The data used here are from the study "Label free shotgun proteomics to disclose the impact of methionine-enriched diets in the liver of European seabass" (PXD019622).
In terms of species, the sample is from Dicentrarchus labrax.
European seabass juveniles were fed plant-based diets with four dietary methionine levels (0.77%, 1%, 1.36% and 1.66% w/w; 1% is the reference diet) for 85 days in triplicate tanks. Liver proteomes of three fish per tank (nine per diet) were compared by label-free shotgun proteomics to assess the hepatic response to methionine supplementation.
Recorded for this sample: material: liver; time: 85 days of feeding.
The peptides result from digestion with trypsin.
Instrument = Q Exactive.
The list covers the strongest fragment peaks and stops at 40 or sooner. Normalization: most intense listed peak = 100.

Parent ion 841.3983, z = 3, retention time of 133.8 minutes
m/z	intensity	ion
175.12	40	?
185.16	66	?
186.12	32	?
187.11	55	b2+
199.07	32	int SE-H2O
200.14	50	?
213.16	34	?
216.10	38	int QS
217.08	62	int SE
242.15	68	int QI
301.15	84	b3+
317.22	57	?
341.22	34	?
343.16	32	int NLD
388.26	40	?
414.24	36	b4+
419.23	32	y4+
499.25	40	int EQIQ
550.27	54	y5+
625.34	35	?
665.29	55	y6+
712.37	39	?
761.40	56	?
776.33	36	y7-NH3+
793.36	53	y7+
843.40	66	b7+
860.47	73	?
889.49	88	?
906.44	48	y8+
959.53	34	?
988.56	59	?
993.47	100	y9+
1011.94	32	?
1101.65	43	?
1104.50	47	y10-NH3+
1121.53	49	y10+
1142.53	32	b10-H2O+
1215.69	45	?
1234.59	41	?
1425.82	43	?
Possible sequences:
* SVNLDQWTSEQIQSIQDMGNTK (prob. 99%)
Molecular formula: C105H168N30O40S | Intensity explained: 52% | Cleavages seen: 11 of 21 | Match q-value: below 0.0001 | Protein match: Arf-GAP domain-containing protein (LOC127354447, A0A8C4IIP8) | Taxon: Dicentrarchus labrax | Order not shown by the fragments: S1-V2, D5-W7, T8-I12, G19-K22